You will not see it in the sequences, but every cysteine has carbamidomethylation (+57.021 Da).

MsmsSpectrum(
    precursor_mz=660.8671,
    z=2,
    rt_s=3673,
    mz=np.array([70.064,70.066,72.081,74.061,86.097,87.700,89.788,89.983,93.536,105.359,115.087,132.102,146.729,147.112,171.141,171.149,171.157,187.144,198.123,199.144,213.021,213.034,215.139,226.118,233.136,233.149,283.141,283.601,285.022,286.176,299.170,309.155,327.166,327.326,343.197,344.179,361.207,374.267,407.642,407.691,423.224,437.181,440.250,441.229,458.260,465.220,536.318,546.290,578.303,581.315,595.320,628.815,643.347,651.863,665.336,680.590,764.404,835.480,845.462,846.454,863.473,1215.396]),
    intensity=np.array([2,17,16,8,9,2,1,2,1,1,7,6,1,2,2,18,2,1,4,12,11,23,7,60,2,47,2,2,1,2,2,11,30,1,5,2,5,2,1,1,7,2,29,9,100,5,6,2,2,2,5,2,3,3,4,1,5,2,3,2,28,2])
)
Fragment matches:
70.066 → imm P
72.081 → imm V
74.061 → imm T
440.250 → b4-H2O
441.229 → b4-NH3
458.260 → b4
581.315 → y5-NH3
595.320 → b5
651.863 → parent-H2O^2
845.462 → y7-H2O
846.454 → y7-NH3
863.473 → y7
Leading candidate: MARVHKQPPTR
Est. probability: 45%
Neutral mass: 1319.720 Da

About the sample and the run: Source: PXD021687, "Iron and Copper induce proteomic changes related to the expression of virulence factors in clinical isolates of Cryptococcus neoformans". Sample species: Cryptococcus neoformans VNI. Proteolytic enzyme: trypsin. Analysis was carried out on Q Exactive HF.